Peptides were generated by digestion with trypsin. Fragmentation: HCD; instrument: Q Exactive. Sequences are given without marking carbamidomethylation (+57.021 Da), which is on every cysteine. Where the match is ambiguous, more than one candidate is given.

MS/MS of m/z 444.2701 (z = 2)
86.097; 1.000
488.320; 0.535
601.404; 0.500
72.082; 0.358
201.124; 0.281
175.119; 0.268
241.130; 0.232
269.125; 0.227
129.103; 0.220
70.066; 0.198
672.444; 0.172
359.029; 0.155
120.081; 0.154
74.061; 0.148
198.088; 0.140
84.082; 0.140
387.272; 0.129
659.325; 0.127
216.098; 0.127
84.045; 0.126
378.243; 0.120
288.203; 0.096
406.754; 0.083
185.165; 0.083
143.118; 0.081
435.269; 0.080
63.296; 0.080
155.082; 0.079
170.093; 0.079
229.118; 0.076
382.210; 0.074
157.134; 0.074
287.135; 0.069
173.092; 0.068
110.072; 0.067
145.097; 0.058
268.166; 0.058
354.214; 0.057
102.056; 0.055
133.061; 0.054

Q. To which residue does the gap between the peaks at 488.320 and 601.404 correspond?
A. The gap comes to 113.084. The residue that fits is leucine or isoleucine (L/I), residue mass 113.084.

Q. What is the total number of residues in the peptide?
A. Length: 9 residues.

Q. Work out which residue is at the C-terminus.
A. Arginine [R].

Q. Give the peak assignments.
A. 86.097 = Imm-L/I, 488.320 = y4, 601.404 = y5, 72.082 = Imm-V, 201.124 = TV internal, 175.119 = y1, 269.125 = b4-H2O, 672.444 = y6, 74.061 = Imm-T, 198.088 = b3-H2O, 387.272 = y3, 216.098 = b3, 378.243 = y7-H2O^2, 288.203 = y2, 406.754 = y8-H2O^2, 435.269 = parent-H2O^2, 155.082 = TA-H2O internal, 382.210 = b5-H2O, 287.135 = b4, 173.092 = TA internal, 145.097 = TA-CO internal

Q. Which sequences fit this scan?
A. GGTALTVIR
Estimated confidence: high, 99%

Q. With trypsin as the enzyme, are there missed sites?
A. None present.